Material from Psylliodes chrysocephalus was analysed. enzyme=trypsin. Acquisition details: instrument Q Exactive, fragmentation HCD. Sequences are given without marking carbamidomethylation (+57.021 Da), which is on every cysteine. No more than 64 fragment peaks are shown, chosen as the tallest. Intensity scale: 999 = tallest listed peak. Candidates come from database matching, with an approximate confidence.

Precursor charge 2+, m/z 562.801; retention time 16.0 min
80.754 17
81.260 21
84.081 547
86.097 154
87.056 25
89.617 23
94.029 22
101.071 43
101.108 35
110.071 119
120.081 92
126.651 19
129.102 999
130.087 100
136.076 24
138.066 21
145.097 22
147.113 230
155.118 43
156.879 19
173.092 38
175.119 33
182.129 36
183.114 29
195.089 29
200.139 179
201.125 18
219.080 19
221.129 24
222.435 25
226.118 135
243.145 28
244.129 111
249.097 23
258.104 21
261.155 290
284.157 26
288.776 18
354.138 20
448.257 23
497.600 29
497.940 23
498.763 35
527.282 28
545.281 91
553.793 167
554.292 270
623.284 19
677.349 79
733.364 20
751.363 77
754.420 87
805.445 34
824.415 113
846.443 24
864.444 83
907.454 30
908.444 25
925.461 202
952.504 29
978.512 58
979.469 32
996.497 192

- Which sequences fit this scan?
  - KATFDSTINK 99%

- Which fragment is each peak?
  129.102 y1-H2O
84.081 imm K-NH3
261.155 y2
554.292 p-NH3^2
147.113 y1
925.461 y8
996.497 y9
200.139 b2
553.793 p-H2O^2
86.097 imm L/I
824.415 y7
244.129 y2-NH3
130.087 y1-NH3
120.081 imm F
864.444 b8
677.349 y6
751.363 b7
173.092 internal AT
182.129 b2-H2O
101.108 a1
979.469 y9-NH3
907.454 y8-H2O
183.114 b2-NH3
243.145 y2-H2O
284.157 b3-NH3
87.056 imm N
908.444 y8-NH3
846.443 b8-H2O
448.257 b4
145.097 internal AT-CO

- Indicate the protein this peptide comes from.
  Uncharacterized protein (PSYICH_LOCUS9432, A0A9P0CXP6), residues 49 to 58.